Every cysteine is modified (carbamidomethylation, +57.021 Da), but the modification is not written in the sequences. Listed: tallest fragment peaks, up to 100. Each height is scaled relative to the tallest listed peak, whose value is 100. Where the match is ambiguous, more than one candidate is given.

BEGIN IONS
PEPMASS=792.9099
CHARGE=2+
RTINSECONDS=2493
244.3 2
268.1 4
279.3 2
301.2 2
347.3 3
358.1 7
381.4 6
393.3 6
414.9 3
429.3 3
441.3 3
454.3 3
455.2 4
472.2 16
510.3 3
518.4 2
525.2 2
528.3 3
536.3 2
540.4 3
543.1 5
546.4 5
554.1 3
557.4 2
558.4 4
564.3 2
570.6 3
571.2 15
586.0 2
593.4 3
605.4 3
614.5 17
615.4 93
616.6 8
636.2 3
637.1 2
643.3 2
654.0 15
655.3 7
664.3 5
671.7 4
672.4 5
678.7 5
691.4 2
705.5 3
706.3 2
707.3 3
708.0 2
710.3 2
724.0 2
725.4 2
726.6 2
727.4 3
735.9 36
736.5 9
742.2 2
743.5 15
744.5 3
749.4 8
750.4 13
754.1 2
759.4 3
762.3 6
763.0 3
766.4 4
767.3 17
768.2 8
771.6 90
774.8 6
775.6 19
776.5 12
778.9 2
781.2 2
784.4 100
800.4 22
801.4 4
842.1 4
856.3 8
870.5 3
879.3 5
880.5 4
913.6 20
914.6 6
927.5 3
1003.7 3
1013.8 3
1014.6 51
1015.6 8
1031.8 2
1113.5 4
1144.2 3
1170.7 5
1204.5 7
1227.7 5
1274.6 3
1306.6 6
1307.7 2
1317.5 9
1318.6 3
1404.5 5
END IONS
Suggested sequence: DIQDVNVEEEK(+6)VR(+6)
Reliability: fairly high
PTMs: a heavy SILAC label on K11 and a heavy SILAC label on R13
Molecular formula: C53[13C]12H109N19O26
Calculated mass: 1583.8194 Da
Error: -8.9 ppm
Explained intensity: 22%
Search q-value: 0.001
Protein: Cytochrome b-245 chaperone 1 (Cybc1, Q3TYS2)
Neutral mass: 1583.805 Da
Peak labels: 455.2 (b4-NH3), 472.2 (b4), 571.2 (b5), 672.4 (y5), 735.9 (y12^2), 766.4 (b7-H2O), 767.3 (b7-NH3), 768.2 (b7-NH3 M+1), 913.6 (b8), 914.6 (b8 M+1), 1014.6 (y8), 1015.6 (y8 M+1), 1113.5 (y9)

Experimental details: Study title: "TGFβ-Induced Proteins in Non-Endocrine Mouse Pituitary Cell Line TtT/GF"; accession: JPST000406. The origin of the sample is Mus musculus. Conditions of this sample: strain: TtT/GF; material: cultured cells; silac mix: vehicle (light) and TGFβ (heavy); fraction: fraction 8. Digestion protease: trypsin. Mass spectrometer: LTQ Orbitrap. Fragment m/z values are accurate only to about 0.5.